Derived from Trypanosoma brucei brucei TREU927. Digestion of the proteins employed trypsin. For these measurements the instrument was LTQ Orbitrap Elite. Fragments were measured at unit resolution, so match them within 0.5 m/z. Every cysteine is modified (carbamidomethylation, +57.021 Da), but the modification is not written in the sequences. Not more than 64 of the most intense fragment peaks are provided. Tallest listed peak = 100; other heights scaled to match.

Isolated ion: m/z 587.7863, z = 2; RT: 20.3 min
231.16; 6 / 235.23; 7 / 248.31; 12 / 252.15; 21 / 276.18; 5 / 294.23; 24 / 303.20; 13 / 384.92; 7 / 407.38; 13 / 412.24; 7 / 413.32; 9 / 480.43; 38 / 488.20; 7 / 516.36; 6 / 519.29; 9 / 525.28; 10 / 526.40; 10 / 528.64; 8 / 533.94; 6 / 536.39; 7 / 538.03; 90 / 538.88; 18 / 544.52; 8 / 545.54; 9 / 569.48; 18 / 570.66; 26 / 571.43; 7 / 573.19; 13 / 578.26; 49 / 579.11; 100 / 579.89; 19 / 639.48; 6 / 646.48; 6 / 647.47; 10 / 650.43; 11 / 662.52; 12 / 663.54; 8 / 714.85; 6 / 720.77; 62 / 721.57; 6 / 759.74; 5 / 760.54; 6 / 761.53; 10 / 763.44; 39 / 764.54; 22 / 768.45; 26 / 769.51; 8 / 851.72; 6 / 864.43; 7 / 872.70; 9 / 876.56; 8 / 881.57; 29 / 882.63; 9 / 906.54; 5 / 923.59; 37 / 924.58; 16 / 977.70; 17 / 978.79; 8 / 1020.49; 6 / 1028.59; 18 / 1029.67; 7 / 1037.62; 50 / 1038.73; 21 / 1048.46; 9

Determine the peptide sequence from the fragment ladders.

The precursor m/z of 587.7863 at charge 2+ translates to a neutral mass of 1173.558 Da.

Here is the y series, read from the C-terminus and starting from water plus a proton (19.018):
y2 294.23: +275.21 = a mass that would fit C(+57.02) + D, or F + K/Q, or K/Q + M(+15.99)
y3 407.38: +113.15 = L/I
y4 536.39: +129.01 = E
y5 650.43: +114.04 = N
y6 763.44: +113.01 = L/I
y7 923.59: +160.15 = C(+57.02)
y8 1037.62: +114.03 = N
Subtract the last y ion from the whole peptide (MH+): 136.95 = H

b ions read from the N-terminal end; the starting point is a proton (1.007):
b2 252.15: +251.14 = a mass that would fit H + N
b3 412.24: +160.09 = C(+57.02)
b4 525.28: +113.04 = L/I
b5 639.48: +114.20 = N
b6 768.45: +128.97 = E
b7 881.57: +113.12 = L/I
b8 1028.59: +147.02 = F
From the last b ion up to MH+ less water: 127.96 = K/Q

The matched peptide is HNCINELFK, calculated mass 1173.560 Da. Note that the steps do not separate L from I or K from Q.

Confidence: 0.99
Assigned peaks: 235.23 [b2-NH3]; 252.15 [b2]; 276.18 [y2-H2O]; 294.23 [y2]; 407.38 [y3]; 412.24 [b3]; 519.29 [y8++ or y4-NH3]; 525.28 [b4]; 536.39 [y4]; 579.11 [p-H2O++]; 639.48 [b5]; 650.43 [y5]; 763.44 [y6]; 764.54 [y6 isotope]; 768.45 [b6]; 769.51 [b6 isotope]; 864.43 [b7-NH3]; 881.57 [b7]; 882.63 [b7 isotope]; 906.54 [y7-NH3]; 923.59 [y7]; 924.58 [y7 isotope]; 1028.59 [b8]; 1029.67 [b8 isotope]; 1037.62 [y8]; 1038.73 [y8 isotope]